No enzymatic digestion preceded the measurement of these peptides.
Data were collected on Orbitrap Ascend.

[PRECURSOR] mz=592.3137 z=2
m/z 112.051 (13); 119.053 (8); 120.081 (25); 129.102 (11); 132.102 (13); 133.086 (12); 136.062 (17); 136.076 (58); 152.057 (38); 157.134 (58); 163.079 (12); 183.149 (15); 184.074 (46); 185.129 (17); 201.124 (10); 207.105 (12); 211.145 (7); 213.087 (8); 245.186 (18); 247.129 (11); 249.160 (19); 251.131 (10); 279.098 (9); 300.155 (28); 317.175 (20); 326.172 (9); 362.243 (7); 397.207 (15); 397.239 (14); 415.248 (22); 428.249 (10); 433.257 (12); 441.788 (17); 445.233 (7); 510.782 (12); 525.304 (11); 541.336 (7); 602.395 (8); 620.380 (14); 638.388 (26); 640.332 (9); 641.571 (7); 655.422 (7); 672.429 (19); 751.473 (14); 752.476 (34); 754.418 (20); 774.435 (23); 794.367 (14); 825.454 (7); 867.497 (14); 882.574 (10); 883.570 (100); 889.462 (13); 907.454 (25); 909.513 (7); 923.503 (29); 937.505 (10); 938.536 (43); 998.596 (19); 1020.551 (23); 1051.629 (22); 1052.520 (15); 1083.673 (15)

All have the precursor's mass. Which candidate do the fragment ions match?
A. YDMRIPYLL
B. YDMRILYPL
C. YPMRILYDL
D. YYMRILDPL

C - YPMRILYDL.

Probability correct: 98%
Peaks accounted for: {"136.076": "imm. Y", "923.503": "y7", "774.435": "b6", "1020.551": "y8", "1052.520": "b8", "132.102": "y1", "510.782": "y8^2+", "247.129": "y2", "937.505": "b7"}